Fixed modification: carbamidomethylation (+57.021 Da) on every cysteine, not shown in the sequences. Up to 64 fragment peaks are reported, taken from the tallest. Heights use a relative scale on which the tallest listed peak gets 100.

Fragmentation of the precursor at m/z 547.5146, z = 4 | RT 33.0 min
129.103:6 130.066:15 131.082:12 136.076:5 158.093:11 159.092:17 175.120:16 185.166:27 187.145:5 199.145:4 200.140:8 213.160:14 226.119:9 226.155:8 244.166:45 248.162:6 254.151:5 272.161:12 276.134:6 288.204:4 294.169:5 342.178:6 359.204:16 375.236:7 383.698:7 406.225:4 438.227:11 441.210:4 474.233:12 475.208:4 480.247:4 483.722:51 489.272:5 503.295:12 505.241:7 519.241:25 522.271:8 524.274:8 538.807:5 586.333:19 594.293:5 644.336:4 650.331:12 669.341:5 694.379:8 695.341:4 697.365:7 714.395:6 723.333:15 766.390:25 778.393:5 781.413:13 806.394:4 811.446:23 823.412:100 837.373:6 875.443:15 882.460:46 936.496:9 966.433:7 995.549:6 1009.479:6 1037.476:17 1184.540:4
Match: RHWNEWGAFQPQM(+15.99)QSLR - high
Chemical formula: C97H139N31O26S | Theoretical neutral mass: 2186.0228 Da | Precursor mass error: +3.0 ppm | Share of listed intensity explained: 39% | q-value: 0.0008 | From protein: Beta-crystallin B1 (CRYBB1, P53674) | Residues: 214-230 | Taxon: Homo sapiens | Specificity: one end was not made by the enzyme | Order not fixed by the main ion series: R1-H2, W6-G7
Fragment assignments: 175.120 [y1+], 288.204 [y2+], 375.236 [y3+], 503.295 [y4+], 650.331 [y5+], 778.393 [y6+], 875.443 [y7+], 438.227 [y7++], 294.169 [b2+], 480.247 [b3+], 594.293 [b4+], 723.333 [b5+], 966.433 [b7+], 483.722 [b7++], 1037.476 [b8+], 519.241 [b8++], 1184.540 [b9+], 158.093 [y1-NH3+], 586.333 [y5-CH4SO+], 714.395 [y6-CH4SO+], 811.446 [y7-CH4SO+], 406.225 [y7-CH4SO++], 475.208 [b7-NH3++], 695.341 [a5+], 1009.479 [a8+], 276.134 [internal GAF], 159.092 [immonium W]

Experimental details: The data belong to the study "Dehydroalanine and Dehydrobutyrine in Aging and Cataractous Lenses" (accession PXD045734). Species of origin: Homo sapiens. The sample: material: lens fiber cells; extract: urea-insoluble fraction. Enzyme: trypsin. Instrument: Q Exactive; fragmentation: HCD.